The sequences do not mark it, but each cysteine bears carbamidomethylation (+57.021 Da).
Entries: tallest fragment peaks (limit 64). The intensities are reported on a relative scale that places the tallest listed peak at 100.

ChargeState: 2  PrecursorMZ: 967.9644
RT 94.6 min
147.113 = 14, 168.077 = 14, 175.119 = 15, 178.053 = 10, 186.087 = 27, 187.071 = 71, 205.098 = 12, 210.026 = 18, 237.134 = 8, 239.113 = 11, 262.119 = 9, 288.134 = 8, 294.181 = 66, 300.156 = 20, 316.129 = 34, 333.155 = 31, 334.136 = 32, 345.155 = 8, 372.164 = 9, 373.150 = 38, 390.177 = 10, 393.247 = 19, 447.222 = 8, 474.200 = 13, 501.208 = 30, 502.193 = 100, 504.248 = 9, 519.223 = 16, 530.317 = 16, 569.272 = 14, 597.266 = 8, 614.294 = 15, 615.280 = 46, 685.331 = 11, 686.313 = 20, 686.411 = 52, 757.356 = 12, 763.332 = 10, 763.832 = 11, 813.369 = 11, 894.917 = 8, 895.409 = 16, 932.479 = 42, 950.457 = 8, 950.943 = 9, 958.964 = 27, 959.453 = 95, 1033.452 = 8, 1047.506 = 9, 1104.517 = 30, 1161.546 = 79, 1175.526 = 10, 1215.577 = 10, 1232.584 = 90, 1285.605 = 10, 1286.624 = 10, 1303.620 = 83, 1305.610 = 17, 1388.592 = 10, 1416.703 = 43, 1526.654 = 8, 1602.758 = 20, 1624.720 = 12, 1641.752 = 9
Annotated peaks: y1 147.113, y2 294.181, y3 393.247, y5 686.411, y7 932.479, y8 1047.506, y9 1104.517, y10 1161.546, y11 1232.584, y12 1303.620, y13 1416.703, y15 1602.758, b2 186.087, b3 333.155, b4 390.177, b5 519.223, b16 1641.752, b17 2+ 894.917, y12-H2O 1285.605, y17-NH3 2+ 895.409, b2-H2O 168.077, b3-NH3 316.129, b4-H2O 372.164, b4-NH3 373.150, b5-H2O 501.208, b5-NH3 502.193, b6-H2O 614.294, b6-NH3 615.280, b7-H2O 685.331, b7-NH3 686.313, b8-NH3 757.356, b14-NH3 1388.592, b15-NH3 2+ 763.332, b16-NH3 1624.720, precursor-H2O 2+ 958.964, precursor-NH3 2+ 959.453, int GE 187.071, int GF 205.098, int HV 237.134, int GFG 262.119, int GEL 300.156, int FGEL 447.222, b15-NH3 2+ M+1 763.832
Candidate sequences:
  QGFGELAAGGDMDRHVFK: 0.99
Chemical formula: C84H127N25O26S; Monoisotopic mass: 1933.9105 Da; Matched intensity: 84%; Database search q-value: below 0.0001; Protein's organism: Leishmania tarentolae; Neutral mass: 1933.914 Da; Order not fixed by the main ion series: Q1-G2, M12-D13, R14-H15

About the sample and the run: Species in the dataset: Leishmania tarentolae and Trypanosoma cruzi cruzi. Protease: trypsin. MS/MS on Q Exactive, fragmentation by HCD.